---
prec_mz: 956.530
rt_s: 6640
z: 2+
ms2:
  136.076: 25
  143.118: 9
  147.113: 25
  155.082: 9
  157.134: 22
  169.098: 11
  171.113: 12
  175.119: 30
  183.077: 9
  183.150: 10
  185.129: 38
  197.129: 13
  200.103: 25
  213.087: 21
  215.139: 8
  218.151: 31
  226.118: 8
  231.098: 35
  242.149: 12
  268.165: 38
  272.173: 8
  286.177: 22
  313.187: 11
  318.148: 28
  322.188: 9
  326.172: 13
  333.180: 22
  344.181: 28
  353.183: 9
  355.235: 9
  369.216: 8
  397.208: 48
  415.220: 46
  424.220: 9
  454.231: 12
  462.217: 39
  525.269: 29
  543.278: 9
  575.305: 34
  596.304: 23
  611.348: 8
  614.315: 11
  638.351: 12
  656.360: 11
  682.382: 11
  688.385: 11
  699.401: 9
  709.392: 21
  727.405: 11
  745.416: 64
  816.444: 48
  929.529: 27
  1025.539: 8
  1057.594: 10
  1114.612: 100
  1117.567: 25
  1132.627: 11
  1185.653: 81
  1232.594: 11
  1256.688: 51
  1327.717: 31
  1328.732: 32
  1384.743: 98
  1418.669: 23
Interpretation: ALTELGAAAGQLAGLIEDAK
Match confidence: 90%
PTMs: none
Elemental formula: C83H142N22O29
Calculated mass: 1911.0313 Da
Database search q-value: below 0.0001
Protein: Mce family protein (MXAN_0251, Q1DFP1)
Residues: 265-284
Protein's organism: Myxococcus xanthus
Precursor neutral mass: 1911.045 Da
Order taken from the database: A1-L2
Fragment ions: 143.118 (internal LG-28), 147.113 (y1), 157.134 (a2), 171.113 (internal LG), 185.129 (b2), 197.129 (internal LT-18), 200.103 (internal GAA), 213.087 (internal TE-18), 215.139 (internal LT), 218.151 (y2), 231.098 (internal TE), 242.149 (internal QL), 268.165 (b3-18), 286.177 (b3), 313.187 (internal QLA), 326.172 (internal LTE-18), 333.180 (y3), 344.181 (internal LTE), 355.235 (internal LAGL), 397.208 (b4-18), 415.220 (b4), 462.217 (y4), 575.305 (y5), 638.351 (b7-18), 656.360 (b7), 688.385 (y6), 699.401 (a8), 709.392 (b8-18), 727.405 (b8), 745.416 (y7), 816.444 (y8), 929.529 (y9), 1057.594 (y10), 1114.612 (y11), 1185.653 (y12), 1256.688 (y13), 1327.717 (y14), 1384.743 (y15)

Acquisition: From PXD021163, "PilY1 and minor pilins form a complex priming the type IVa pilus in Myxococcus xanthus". organism=Myxococcus xanthus DK 1622. Experimental condition: strain: DK1622 derivative. Cleaved with trypsin. The measurements were made on Q Exactive.